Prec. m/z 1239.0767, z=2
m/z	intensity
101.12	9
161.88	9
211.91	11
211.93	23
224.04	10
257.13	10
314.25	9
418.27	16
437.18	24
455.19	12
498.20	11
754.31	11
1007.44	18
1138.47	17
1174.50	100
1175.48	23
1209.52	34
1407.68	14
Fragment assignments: 1209.52 (y11); 1007.44 (y9); 1138.47 (y10); 418.27 (y4); 1407.68 (y13); 455.19 (b4-NH3); 754.31 (b7-NH3); 257.13 (b2)
Top hit: QQNTANNGEIVVAMTEDDEATVK - 0.90
Modified residues: none
Elemental formula: C100H165N29O42S
Calculated mass: 2476.1388 Da
Explained intensity: 37%
Backbone bonds with an ion: 6 of 22
Protein match: LexA repressor (lexA, P31080)
Protein positions: 143-165
Species: Bacillus subtilis
Neutral mass: 2476.139 Da

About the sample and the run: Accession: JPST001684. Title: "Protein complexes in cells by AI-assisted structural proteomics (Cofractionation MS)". Sample species: Bacillus subtilis subsp. subtilis str. 168. Conditions of this sample: strain: 168. The peptides result from digestion with trypsin. Instrument used: Q Exactive.